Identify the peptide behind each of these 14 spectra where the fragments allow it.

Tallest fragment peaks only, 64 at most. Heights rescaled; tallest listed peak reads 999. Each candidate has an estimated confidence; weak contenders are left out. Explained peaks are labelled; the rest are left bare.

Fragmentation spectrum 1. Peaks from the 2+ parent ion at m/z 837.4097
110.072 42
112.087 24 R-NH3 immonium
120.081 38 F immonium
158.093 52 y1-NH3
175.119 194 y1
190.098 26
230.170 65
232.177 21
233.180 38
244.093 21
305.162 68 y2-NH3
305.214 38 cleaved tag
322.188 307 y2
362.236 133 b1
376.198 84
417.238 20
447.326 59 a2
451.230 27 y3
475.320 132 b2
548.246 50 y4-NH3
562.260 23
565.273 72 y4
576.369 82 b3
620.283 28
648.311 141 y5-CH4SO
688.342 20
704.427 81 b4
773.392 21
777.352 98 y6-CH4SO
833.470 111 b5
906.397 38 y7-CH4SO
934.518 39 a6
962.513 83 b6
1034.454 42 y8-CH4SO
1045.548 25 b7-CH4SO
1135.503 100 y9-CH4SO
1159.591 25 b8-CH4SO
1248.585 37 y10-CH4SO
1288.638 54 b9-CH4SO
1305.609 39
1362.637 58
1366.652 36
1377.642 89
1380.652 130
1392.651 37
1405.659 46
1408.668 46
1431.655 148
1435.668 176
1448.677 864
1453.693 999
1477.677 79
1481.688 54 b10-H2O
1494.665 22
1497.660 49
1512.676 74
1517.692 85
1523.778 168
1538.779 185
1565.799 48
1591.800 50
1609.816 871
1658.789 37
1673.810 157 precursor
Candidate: (tmtpro)-GITQEQ(deam)M(ox)NEFR
Match probability: 0.99
Could also be: none

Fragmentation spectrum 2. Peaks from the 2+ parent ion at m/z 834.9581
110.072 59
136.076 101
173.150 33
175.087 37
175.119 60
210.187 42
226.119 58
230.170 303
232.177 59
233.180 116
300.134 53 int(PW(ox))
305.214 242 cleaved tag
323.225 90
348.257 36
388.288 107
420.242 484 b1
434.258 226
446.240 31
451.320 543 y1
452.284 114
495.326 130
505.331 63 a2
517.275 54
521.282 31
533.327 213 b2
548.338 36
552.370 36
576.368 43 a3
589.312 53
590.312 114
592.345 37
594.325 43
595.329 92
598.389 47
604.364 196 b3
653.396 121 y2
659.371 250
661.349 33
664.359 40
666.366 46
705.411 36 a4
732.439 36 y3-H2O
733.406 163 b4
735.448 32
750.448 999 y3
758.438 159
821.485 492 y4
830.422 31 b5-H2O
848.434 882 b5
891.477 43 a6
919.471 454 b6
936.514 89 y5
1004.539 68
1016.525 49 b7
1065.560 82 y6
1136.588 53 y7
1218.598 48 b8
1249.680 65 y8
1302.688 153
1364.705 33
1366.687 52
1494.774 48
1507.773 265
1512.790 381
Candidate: (tmtpro)-DLAEDAPW(ox)K(tmtpro)
Match probability: 0.90
Could also be: none

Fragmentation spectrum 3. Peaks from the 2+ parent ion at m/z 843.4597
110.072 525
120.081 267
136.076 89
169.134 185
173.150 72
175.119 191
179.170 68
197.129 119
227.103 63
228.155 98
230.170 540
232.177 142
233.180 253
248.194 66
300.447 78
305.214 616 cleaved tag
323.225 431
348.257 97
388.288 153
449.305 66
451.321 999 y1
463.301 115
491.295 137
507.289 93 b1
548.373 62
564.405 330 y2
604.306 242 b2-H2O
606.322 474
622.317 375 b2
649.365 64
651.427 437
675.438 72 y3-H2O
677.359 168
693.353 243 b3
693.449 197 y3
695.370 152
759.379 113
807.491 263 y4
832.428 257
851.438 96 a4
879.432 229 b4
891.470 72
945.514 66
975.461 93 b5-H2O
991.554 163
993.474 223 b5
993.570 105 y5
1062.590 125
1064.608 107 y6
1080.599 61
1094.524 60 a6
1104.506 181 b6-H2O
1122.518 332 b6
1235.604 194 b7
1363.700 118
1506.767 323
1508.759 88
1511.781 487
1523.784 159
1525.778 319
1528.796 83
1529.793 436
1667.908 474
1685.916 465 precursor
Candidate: (tmtpro)-W(ox)DAWNELK(tmtpro)
Match probability: 0.65
Could also be: none

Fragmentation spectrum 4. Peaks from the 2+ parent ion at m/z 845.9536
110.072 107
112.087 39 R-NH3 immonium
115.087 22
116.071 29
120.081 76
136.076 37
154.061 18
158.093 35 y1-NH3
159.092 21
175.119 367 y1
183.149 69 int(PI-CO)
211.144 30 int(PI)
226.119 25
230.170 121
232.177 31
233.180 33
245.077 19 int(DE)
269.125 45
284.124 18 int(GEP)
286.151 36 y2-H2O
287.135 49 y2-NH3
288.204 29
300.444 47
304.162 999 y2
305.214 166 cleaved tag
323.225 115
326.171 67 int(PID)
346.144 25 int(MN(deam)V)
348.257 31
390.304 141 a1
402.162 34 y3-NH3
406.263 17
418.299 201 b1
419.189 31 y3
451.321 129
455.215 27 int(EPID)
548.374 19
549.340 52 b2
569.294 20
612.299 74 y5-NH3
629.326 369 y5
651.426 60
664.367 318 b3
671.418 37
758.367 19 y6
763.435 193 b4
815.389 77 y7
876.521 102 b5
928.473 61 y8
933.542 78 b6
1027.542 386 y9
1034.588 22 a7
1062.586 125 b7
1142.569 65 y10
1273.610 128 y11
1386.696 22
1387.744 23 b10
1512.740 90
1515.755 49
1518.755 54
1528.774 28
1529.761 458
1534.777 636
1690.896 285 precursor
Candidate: (tmtpro)-IMN(deam)VIGEPIDER
Match probability: 0.99
Could also be: none

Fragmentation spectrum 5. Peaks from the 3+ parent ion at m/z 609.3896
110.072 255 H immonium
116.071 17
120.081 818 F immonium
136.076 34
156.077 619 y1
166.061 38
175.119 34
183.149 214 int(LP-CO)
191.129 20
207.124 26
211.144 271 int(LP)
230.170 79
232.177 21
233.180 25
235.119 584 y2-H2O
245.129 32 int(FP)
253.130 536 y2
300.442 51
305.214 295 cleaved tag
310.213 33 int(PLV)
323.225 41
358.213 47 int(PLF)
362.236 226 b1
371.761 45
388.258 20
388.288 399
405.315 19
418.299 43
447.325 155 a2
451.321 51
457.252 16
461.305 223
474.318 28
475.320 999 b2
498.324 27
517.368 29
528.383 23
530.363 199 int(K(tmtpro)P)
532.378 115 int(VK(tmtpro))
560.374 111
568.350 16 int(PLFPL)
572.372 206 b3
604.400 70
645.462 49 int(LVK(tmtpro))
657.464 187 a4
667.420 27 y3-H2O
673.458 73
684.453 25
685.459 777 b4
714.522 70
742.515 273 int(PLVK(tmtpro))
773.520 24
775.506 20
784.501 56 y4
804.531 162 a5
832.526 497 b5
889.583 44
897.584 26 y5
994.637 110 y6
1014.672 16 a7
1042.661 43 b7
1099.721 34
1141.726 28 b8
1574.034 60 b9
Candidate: (tmtpro)-GLPLFPLVK(tmtpro)PH
Match probability: 0.99
Could also be: none

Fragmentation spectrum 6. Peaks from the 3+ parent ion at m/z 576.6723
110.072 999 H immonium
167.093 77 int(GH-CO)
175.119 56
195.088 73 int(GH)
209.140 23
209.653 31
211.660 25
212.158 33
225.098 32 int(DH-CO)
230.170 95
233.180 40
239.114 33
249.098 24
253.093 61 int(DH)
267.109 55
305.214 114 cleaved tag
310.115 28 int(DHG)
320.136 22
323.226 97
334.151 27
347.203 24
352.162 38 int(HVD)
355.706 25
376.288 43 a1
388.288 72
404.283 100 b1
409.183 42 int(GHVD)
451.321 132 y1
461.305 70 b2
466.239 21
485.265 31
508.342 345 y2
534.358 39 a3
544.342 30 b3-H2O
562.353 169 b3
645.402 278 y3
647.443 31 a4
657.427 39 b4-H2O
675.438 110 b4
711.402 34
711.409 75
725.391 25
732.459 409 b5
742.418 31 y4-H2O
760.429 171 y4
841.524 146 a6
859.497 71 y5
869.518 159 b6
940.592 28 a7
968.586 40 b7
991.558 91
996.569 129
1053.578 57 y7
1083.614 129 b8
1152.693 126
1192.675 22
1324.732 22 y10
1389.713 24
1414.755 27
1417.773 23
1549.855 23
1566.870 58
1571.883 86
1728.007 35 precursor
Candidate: (tmtpro)-VGTIGHVDHGK(tmtpro)
Match probability: 0.99
Could also be: none

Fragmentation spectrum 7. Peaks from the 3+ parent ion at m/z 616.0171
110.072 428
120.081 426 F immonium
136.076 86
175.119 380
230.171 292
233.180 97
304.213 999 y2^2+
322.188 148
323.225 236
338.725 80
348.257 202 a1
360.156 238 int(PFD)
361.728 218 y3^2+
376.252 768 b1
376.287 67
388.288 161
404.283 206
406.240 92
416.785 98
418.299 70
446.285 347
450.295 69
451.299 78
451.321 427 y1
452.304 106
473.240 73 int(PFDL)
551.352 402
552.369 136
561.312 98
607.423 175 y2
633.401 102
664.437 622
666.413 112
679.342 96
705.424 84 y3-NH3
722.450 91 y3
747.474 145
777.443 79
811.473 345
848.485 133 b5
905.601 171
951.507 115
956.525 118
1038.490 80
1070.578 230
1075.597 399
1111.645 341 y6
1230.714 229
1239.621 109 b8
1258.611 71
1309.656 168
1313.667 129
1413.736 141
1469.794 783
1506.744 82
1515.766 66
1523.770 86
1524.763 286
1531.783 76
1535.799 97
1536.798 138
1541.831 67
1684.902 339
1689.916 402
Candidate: (tmtpro)-APFDLFEN(deam)RK(tmtpro)
Match probability: 0.99
Could also be: none

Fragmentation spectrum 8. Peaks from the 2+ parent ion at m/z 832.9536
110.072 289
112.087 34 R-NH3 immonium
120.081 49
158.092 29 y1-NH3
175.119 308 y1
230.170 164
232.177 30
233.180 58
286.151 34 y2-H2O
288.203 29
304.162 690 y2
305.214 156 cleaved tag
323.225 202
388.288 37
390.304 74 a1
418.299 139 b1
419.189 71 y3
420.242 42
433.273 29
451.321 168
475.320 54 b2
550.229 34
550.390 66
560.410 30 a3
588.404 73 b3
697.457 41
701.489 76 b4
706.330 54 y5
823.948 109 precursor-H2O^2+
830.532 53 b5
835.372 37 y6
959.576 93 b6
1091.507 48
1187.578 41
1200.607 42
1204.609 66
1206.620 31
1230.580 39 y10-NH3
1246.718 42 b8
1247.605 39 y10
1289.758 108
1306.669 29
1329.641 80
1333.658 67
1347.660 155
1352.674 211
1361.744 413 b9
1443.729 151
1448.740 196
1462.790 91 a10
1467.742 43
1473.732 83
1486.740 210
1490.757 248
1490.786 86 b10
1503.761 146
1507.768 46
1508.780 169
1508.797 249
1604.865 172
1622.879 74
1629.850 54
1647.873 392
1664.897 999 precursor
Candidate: (tmtpro)-LGLLEEMRDER
Match probability: 0.99
Could also be: none

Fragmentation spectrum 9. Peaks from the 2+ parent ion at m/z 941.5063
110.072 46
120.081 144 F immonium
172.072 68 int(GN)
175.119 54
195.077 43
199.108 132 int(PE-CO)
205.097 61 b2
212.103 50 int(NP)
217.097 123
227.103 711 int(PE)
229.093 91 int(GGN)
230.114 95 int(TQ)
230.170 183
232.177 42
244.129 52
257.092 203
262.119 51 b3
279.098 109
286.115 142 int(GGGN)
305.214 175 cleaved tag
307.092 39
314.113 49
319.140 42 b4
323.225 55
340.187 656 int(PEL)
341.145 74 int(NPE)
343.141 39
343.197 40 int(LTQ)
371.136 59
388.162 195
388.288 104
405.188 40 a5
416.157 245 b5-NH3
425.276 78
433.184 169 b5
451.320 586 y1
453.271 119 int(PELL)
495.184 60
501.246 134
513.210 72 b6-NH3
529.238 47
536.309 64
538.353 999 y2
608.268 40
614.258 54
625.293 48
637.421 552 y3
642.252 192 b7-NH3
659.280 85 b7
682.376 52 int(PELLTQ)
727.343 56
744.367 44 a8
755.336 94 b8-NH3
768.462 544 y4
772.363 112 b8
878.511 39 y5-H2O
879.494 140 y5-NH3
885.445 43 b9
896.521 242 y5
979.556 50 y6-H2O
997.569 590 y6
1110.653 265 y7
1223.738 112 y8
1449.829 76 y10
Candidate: FGGGNPELLTQMVSK(tmtpro)
Match probability: 0.99
Could also be: none

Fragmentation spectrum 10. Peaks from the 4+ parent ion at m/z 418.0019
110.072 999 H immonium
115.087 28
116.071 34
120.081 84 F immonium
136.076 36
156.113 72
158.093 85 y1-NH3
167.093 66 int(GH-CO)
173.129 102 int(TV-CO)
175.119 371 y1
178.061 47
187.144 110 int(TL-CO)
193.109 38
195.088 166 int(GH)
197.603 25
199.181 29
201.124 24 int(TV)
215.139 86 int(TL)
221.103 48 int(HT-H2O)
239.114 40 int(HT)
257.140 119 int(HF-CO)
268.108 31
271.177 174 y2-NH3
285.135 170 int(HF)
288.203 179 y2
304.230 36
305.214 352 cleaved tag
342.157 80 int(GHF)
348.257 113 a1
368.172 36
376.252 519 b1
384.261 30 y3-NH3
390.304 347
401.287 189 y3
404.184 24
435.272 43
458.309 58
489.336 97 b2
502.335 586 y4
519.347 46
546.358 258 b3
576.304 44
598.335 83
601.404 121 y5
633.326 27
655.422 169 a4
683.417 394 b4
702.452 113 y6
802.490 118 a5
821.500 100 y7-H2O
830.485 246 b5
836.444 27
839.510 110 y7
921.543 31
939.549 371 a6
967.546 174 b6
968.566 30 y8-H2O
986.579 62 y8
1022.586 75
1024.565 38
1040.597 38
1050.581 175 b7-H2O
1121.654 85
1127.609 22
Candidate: (tmtpro)-ALGHFHTVTLLR
Match probability: 0.99
Could also be: none

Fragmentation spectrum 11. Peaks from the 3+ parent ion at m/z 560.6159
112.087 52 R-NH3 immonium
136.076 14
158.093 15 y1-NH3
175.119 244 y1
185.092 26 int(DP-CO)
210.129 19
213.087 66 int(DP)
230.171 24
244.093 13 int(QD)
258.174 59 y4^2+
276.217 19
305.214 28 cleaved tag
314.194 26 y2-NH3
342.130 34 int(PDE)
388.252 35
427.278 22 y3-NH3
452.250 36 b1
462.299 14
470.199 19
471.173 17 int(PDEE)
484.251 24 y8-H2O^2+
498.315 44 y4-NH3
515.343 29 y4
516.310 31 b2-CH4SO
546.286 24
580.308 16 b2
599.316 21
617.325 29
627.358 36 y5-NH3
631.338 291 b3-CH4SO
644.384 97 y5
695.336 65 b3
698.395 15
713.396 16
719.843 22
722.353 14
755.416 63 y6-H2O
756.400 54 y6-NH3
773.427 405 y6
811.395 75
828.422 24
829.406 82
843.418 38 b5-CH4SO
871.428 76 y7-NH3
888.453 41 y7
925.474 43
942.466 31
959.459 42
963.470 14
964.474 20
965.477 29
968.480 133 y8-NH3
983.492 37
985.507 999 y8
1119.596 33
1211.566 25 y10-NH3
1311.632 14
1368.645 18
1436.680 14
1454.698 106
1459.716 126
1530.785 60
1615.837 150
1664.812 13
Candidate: (tmtpro)-M(ox)QDPDEEALRR
Match probability: 0.99
Could also be: none

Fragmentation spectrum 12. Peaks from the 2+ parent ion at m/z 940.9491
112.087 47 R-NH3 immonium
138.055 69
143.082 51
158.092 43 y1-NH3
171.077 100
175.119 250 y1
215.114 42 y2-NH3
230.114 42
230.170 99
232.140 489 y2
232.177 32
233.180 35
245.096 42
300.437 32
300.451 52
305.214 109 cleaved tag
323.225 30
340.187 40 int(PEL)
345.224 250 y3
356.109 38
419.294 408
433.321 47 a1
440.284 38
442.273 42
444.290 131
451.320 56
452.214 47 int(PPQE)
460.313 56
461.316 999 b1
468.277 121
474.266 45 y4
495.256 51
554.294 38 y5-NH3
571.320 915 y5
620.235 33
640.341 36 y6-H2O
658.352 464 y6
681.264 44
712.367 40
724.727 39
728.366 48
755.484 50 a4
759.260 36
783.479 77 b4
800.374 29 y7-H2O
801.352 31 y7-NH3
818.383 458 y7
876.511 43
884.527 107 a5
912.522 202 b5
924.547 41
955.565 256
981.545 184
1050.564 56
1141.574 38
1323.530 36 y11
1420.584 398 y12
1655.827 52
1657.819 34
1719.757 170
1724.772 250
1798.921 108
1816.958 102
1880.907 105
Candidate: (tmtpro)-RPPQEC(triox)C(cam)SPELGR
Match probability: 0.90
Could also be: none

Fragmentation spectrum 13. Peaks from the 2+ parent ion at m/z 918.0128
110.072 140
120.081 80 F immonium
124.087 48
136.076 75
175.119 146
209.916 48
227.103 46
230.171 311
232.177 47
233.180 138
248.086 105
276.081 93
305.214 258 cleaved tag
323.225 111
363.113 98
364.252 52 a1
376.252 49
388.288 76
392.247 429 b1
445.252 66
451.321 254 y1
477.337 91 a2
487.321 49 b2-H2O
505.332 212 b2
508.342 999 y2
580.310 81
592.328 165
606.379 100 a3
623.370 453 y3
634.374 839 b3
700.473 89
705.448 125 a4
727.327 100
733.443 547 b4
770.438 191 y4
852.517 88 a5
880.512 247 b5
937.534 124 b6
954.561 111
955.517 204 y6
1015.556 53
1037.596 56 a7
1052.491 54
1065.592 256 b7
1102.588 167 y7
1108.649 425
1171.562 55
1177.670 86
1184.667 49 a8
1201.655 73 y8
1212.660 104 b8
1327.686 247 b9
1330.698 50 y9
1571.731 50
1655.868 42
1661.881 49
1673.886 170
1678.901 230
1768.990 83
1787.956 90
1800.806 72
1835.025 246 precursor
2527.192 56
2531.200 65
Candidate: (tmtpro)-SIEVFGQFN(deam)GK(tmtpro)
Match probability: 0.99
Could also be: none

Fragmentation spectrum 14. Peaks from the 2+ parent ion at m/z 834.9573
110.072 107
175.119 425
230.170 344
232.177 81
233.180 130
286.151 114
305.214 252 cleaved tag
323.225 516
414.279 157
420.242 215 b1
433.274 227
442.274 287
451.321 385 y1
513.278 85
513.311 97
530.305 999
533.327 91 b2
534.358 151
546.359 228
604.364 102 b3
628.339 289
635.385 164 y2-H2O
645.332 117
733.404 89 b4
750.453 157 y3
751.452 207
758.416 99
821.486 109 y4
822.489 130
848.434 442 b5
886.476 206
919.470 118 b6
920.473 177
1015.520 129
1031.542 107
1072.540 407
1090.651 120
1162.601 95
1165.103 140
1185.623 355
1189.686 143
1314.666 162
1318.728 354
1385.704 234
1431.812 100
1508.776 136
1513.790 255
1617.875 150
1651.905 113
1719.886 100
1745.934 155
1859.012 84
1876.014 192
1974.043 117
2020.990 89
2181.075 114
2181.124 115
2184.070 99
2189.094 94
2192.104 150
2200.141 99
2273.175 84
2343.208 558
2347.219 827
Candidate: (tmtpro)-DLAEDAPW(ox)K(tmtpro)
Match probability: 0.30
Could also be: (tmtpro)-DLAEDAP(ox)WK(tmtpro) 0.05
Positional isomers that this scan does not fully resolve.

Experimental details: The sample under study is from Homo sapiens. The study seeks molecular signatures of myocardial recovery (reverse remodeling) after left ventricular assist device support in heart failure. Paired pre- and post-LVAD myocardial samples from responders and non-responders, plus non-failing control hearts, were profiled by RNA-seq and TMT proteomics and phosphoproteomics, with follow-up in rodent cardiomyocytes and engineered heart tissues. Digestion was done with trypsin. Acquisition instrument: Q Exactive HF-X. Fragments with a clear isotope pattern were recalculated as singly charged ions.